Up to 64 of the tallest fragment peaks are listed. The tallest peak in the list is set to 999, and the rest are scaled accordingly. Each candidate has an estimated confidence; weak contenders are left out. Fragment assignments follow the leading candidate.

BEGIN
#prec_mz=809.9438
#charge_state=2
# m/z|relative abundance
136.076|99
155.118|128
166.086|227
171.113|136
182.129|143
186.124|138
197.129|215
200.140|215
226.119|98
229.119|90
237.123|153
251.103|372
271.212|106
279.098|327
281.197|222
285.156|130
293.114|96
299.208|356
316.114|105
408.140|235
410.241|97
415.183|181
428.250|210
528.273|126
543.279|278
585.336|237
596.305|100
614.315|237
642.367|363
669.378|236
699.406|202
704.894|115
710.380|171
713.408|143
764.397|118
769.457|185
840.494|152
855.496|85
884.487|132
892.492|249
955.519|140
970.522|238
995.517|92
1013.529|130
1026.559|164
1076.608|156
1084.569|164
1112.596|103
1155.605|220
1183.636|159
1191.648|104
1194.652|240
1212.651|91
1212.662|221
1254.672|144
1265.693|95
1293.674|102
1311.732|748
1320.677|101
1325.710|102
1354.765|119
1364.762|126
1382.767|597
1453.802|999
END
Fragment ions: {"y1+": 166.086, "internal-AV": 171.113, "b2-H2O+": 182.129, "b2+": 200.140, "internal-VE": 229.119, "y2+": 237.123, "a3+": 271.212, "b3-H2O+": 281.197, "internal-NVA": 285.156, "b3+": 299.208, "internal-EDA": 316.114, "b4-H2O+": 410.241, "internal-AVED": 415.183, "b4+": 428.250, "b5+": 543.279, "b6-H2O+": 596.305, "b6+": 614.315, "y13++": 710.380, "y7+": 764.397, "b8+": 855.496, "y8+": 892.492, "b9+": 970.522, "y10+": 1076.608, "y11+": 1191.648, "b11-H2O+": 1194.652, "b11+": 1212.662, "b12+": 1311.732, "y12+": 1320.677, "a13+": 1354.765, "b13-H2O+": 1364.762, "b13+": 1382.767, "b14+": 1453.802}
Ranked matches: {"KAVEDAIKDKNVAAF": "99%"}
Explained intensity: 58%
Backbone bonds with an ion: 12 of 14
Protein match: Probable ornithine aminotransferase, mitochondrial (oatr-1, Q18040)
Taxon: Caenorhabditis elegans
Observed mass: 1617.873 Da

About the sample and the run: The sample is from Caenorhabditis elegans. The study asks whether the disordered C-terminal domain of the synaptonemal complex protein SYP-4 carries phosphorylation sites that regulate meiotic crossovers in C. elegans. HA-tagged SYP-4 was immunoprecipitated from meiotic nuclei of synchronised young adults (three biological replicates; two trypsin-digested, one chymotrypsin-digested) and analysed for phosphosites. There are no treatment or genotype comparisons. Experimental condition: strain: syp-4::ha(ie29); gfp::cosa-1(meIs8); genotype: HA-tagged SYP-4, GFP-tagged COSA-1; material: meiotic nuclei from germline; time: young adult (48 hours after L1); medium: peptone-enriched nematode growth medium with E. coli OP50; treatment: bait: anti-HA antibody (SYP-4::HA); extract: anti-HA immunoprecipitation, in-gel digestion. Peptides were generated by digestion with chymotrypsin.